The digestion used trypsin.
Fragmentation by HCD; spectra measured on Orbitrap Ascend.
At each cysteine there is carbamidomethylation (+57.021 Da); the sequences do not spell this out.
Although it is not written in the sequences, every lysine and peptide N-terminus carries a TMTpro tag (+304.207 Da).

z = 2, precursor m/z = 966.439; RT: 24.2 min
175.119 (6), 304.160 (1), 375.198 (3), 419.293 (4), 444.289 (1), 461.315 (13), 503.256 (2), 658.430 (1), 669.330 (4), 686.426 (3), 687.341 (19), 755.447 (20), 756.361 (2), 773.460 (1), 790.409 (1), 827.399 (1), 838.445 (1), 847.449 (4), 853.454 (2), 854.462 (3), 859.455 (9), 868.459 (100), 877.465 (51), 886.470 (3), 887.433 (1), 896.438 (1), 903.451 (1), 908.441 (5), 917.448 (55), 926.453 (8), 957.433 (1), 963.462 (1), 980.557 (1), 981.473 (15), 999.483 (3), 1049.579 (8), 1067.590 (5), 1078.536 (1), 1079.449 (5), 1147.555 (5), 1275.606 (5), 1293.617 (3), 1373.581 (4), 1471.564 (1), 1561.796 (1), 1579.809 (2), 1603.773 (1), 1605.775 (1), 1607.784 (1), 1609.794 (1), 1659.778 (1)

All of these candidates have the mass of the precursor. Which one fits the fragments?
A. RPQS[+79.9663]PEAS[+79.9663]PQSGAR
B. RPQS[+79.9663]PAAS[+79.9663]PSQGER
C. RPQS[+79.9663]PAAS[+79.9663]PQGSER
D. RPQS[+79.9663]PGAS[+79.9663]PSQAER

D, peptide RPQS[+79.9663]PGAS[+79.9663]PSQAER. Matched b and y ions per candidate: 5 for A, 6 for B, 6 for C and 10 for D.

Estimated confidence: fairly confident
Fragment ions: p-H3PO4++ 917.448, b_4-H3PO4+ 755.447, y_6+ 687.341, y_10-H3PO4+ 981.473, b_1+ 461.315, y_1+ 175.119, y_10+ 1079.449, b_8-H3PO4+ 1147.555, y_13-H3PO4+ 1373.581, y_6-H2O+ 669.330, y_3+ 375.198, b_3+ 686.426, y_7-H3PO4+ 756.361, y_4+ 503.256, y_13+ 1471.564, b_13-H3PO4+ 1659.778, y_8-H3PO4+ 827.399, b_7+ 1078.536, b_7-H3PO4+ 980.557, a_3+ 658.430, p-H2O++ 957.433, y_2+ 304.160